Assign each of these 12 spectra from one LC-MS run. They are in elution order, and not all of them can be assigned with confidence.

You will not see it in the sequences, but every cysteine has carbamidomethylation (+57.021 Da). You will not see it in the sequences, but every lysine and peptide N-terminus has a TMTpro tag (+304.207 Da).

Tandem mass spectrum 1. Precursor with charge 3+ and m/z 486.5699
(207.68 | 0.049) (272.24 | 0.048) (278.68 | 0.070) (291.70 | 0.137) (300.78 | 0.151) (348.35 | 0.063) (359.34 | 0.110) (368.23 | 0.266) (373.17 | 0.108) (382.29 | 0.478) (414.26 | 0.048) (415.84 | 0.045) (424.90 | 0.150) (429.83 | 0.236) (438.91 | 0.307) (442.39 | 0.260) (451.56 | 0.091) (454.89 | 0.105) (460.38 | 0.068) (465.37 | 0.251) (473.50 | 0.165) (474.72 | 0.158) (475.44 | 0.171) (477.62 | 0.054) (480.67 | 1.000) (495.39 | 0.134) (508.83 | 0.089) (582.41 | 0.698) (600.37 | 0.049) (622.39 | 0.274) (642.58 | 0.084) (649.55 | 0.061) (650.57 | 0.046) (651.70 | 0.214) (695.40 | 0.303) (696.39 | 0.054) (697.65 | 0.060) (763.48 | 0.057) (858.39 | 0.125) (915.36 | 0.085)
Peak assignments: 272.24 [b(2)++], 291.70 [y(4)++], 300.78 [b(3)++], 348.35 [y(5)++], 382.29 [b(4)++], 414.26 [a(1)], 429.83 [y(6)++ or b(5)-H2O++], 438.91 [b(5)++], 442.39 [b(1)], 473.50 [b(6)-H2O++], 480.67 [prec-H2O+++], 495.39 [y(3)], 508.83 [y(8)++], 582.41 [y(4)], 600.37 [b(3)], 642.58 [b(8)++], 695.40 [y(5)], 696.39 [y(5) 13C], 763.48 [b(4)], 858.39 [y(6)], 915.36 [y(7)]
Ranked matches:
1. HTGYLSCCR (confidence 0.99)

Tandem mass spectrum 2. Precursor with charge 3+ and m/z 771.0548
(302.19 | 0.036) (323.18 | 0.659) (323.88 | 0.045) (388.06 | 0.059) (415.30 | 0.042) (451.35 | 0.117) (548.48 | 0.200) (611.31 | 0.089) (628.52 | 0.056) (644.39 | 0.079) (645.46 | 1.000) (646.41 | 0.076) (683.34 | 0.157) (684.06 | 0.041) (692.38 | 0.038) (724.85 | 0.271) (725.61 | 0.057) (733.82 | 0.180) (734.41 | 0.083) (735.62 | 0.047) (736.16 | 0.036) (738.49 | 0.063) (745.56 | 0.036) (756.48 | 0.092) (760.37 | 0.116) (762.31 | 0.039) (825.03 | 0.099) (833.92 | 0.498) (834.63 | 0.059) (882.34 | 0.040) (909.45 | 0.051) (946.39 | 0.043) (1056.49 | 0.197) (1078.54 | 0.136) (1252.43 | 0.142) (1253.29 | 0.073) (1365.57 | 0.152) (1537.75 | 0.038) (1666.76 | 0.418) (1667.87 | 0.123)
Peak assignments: 760.37 [y(14)++], 825.03 [y(15)++ or b(12)++], 946.39 [y(17)++]
Ranked matches:
1. LENELEMAQQSAGGRDTR at M+2 (confidence 0.80)

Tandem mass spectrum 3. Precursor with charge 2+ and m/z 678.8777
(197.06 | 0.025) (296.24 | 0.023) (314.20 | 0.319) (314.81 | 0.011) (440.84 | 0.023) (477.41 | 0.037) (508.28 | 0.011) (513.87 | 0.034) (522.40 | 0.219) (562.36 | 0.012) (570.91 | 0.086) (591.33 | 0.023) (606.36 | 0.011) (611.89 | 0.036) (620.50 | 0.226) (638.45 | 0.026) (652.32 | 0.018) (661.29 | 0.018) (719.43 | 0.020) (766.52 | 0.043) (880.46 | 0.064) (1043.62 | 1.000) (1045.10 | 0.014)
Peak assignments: 296.24 [y(3)-H2O], 314.20 [y(3)], 477.41 [y(4)], 522.40 [b(2)-NH3 or b(6)++], 591.33 [y(5)], 620.50 [b(3)-H2O], 638.45 [b(3)], 719.43 [y(6)], 766.52 [b(4)], 880.46 [b(5)], 1043.62 [b(6)]
Ranked matches:
1. SFVQNYPVV (confidence 0.99)

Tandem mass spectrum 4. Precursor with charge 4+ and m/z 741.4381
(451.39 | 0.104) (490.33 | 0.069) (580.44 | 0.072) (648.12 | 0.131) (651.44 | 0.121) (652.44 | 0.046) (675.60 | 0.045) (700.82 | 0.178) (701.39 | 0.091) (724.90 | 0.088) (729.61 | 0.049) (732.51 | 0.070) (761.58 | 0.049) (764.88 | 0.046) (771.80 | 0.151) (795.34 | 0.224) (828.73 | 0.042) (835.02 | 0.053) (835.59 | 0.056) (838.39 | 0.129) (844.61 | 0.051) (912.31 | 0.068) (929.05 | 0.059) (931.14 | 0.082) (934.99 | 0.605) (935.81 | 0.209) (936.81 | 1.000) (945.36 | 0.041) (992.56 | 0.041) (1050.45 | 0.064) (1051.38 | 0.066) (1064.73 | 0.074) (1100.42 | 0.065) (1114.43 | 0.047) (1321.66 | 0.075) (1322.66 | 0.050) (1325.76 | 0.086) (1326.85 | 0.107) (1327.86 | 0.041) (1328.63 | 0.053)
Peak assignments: 451.39 [y(1)], 490.33 [b(3)++], 580.44 [y(2)], 648.12 [b(6)++], 651.44 [y(3)], 652.44 [y(3) 13C], 761.58 [b(8)++], 835.02 [y(13)++], 992.56 [y(16)++], 1100.42 [b(15)++], 1328.63 [y(10)]
Ranked matches:
1. KLELSDNIISGGLEVLAEK, carrying a sodium ion in place of a proton (+21.982 Da) at an undetermined site (confidence 0.90)

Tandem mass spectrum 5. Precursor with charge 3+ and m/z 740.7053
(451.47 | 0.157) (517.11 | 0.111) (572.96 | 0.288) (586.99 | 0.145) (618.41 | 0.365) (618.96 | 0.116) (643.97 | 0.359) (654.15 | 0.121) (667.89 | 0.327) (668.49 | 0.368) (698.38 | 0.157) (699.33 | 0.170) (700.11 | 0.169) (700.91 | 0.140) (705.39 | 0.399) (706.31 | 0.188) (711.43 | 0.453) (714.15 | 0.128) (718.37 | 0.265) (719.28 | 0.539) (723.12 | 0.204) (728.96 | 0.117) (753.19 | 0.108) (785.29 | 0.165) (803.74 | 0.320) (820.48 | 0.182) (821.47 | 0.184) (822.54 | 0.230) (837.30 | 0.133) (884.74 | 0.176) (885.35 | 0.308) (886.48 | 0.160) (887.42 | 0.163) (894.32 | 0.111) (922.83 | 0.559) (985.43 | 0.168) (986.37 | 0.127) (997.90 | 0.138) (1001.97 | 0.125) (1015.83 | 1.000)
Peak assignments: 618.41 [b(3) or b(8)++], 667.89 [b(9)++], 698.38 [y(6)], 705.39 [b(4)], 706.31 [b(4) 13C], 718.37 [b(10)++], 785.29 [y(7)], 922.83 [b(14)++], 985.43 [y(9)], 986.37 [y(9) 13C], 1015.83 [b(15)++]
Ranked matches:
1. LVTSPCCIVTSTYGWTA (confidence 0.90)

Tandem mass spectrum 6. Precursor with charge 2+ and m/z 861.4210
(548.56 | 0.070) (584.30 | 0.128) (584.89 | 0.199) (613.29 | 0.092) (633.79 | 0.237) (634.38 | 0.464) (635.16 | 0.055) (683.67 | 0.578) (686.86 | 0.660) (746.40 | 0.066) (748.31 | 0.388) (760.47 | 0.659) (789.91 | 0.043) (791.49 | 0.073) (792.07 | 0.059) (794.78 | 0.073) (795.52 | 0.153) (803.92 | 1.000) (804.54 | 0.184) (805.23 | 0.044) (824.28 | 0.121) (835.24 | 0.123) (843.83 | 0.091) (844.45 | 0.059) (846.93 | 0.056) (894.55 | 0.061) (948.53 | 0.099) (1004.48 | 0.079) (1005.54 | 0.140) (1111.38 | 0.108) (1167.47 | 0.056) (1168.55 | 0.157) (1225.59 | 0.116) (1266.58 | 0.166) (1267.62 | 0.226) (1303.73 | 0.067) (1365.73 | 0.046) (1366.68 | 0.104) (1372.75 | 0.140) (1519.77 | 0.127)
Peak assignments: 835.24 [b(5)], 948.53 [b(6)], 1225.59 [b(8)], 1372.75 [b(9)], 1519.77 [b(10)]
Ranked matches:
1. ATENDIYNFFSP (confidence 0.90)

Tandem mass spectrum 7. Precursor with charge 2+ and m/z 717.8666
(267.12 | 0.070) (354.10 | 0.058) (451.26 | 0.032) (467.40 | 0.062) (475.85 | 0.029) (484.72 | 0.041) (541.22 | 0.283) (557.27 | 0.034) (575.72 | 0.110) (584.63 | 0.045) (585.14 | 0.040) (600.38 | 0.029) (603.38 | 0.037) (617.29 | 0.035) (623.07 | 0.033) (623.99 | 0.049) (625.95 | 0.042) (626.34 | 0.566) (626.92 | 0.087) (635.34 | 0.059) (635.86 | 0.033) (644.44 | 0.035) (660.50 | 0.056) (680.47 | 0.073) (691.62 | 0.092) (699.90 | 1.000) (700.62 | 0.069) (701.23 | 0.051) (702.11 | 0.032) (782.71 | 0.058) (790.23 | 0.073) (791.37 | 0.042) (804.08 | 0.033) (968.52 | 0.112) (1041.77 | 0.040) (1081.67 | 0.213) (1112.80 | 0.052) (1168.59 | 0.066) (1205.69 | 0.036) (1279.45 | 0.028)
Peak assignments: 267.12 [y(2)], 354.10 [y(3)], 467.40 [y(4)], 635.34 [y(5)-H2O], 968.52 [b(6)], 1081.67 [b(7)], 1168.59 [b(8)]
Ranked matches:
1. TAMSSWLSTF (confidence 0.85)

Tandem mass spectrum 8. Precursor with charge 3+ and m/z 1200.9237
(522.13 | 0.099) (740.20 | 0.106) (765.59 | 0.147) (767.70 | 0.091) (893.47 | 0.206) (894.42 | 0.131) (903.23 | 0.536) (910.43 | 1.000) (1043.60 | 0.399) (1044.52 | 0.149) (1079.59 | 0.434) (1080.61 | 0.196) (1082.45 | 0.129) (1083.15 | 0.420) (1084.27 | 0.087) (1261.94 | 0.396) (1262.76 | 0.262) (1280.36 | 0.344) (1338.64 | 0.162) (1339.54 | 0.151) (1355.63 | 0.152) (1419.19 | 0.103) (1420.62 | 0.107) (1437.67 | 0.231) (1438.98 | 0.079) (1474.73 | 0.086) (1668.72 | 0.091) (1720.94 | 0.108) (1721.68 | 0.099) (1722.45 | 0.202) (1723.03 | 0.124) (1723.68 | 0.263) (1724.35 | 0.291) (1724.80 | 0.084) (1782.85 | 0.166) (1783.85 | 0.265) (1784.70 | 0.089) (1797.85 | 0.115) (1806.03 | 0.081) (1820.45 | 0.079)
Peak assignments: none
Ranked matches: no confident match

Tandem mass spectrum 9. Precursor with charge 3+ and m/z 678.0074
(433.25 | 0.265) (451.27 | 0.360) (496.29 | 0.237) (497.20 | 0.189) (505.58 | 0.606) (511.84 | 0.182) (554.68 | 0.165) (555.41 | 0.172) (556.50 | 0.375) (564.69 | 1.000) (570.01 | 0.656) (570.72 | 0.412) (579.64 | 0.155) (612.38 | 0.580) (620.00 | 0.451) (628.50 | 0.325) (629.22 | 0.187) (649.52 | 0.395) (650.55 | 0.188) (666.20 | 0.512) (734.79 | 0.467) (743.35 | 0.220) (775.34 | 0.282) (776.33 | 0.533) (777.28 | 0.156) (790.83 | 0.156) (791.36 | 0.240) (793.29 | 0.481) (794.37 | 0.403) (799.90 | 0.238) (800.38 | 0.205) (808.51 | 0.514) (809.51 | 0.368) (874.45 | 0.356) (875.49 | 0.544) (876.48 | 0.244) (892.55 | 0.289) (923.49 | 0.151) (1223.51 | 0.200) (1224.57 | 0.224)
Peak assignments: none
Ranked matches: unknown

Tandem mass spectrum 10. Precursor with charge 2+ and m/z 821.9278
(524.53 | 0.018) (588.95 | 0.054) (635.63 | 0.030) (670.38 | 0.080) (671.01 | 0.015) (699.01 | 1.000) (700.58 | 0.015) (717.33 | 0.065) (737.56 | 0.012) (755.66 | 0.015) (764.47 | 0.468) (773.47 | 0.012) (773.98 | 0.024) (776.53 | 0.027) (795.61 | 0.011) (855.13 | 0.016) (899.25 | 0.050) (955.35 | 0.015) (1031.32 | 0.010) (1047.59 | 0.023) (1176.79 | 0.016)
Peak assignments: 635.63 [a(3)], 776.53 [b(4)], 1047.59 [b(7)], 1176.79 [b(8)]
Ranked matches:
1. WTAISALEYGMP (confidence 0.90)

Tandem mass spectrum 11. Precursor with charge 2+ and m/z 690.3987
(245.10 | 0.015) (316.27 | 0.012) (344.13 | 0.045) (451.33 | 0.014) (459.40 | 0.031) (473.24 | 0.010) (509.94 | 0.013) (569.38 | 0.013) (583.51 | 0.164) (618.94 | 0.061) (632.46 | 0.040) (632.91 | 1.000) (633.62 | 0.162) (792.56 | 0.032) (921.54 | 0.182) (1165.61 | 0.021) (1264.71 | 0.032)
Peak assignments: 344.13 [y(3)-H2O], 459.40 [y(4)], 792.56 [b(4)], 921.54 [b(5)], 1165.61 [b(7)], 1264.71 [b(8)]
Ranked matches:
1. NFLIEPFVP (confidence 0.90)

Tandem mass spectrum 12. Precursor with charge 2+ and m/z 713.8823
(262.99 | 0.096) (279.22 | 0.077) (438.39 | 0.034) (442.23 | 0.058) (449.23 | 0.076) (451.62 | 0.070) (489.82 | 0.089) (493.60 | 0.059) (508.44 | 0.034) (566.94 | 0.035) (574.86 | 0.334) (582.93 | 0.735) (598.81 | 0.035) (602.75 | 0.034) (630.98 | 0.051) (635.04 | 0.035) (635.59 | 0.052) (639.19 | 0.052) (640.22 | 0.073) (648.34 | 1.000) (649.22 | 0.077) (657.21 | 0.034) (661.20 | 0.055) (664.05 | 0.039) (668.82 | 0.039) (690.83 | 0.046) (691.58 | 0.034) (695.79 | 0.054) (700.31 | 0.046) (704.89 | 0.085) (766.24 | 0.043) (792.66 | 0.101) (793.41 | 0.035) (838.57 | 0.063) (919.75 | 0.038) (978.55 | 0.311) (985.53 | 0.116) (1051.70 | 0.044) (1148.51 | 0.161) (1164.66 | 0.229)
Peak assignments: 279.22 [y(2)], 442.23 [y(3)], 640.22 [a(3)], 704.89 [prec-H2O++], 838.57 [b(5)], 985.53 [b(6)], 1148.51 [b(7)]
Ranked matches:
1. SFEGLFYFL (confidence 0.75)

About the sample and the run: The sample under study is from Mus musculus. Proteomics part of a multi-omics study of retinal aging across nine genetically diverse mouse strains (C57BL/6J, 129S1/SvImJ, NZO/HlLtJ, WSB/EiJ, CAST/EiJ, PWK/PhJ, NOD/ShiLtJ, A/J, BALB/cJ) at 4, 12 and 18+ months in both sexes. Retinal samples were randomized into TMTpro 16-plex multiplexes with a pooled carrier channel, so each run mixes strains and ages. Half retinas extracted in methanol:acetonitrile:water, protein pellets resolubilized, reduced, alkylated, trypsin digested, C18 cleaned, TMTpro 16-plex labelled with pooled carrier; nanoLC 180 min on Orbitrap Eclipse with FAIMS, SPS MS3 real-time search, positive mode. Sample conditions: material: retina; mixed conditions: nine mouse strains at 4, 12 and 18 months, both sexes, plus pooled carrier channel. Protease for the digest: trypsin. Instrument: Orbitrap Eclipse (fragmentation by CID). MS2 resolution: low (0.5 m/z tolerance).